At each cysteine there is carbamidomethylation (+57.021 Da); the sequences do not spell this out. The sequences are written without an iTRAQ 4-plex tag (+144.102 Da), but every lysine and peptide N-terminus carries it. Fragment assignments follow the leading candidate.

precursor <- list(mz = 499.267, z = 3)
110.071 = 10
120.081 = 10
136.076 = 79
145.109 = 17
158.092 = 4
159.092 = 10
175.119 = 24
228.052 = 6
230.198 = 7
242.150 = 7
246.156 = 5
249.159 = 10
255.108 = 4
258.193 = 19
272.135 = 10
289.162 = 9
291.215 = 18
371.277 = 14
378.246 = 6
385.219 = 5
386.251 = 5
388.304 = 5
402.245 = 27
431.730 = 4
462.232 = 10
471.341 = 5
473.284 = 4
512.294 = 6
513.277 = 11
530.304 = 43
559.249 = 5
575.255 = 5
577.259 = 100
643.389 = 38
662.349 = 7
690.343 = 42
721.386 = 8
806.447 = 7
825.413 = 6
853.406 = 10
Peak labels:
- b(4), 577.259
- immonium Y, 136.076
- y(4), 530.304
- b(5), 690.343
- y(5), 643.389
- y(3), 402.245
- y(1), 175.119
- intact tag, 145.109
- y(4)-NH3, 513.277
- b(3), 462.232
- b(6), 853.406
- y(2)-NH3, 272.135
- y(2), 289.162
- y(6), 806.447
- a(5), 662.349
- int LQ, 242.150
- y(4)-H2O, 512.294
- a(6), 825.413
- b(4)-H2O, 559.249
- y(3)-NH3, 385.219
- b(1), 246.156
- y(1)-NH3, 158.092
Best candidate: TSEDLYLQLNR, 99%
Elemental formula: C62[13C]3H106N17[15N]O22
Calculated mass: 1494.7800 Da
Cleavages seen: 9 of 10
Order not fixed by the main ion series: S2-E3

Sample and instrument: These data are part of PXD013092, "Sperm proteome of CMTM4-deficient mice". Source species: Mus musculus. Sample conditions: material: sperm; itraq mix: Cmtm4 knockout and wild type. The digest was prepared with trypsin. MS/MS acquired on Q Exactive.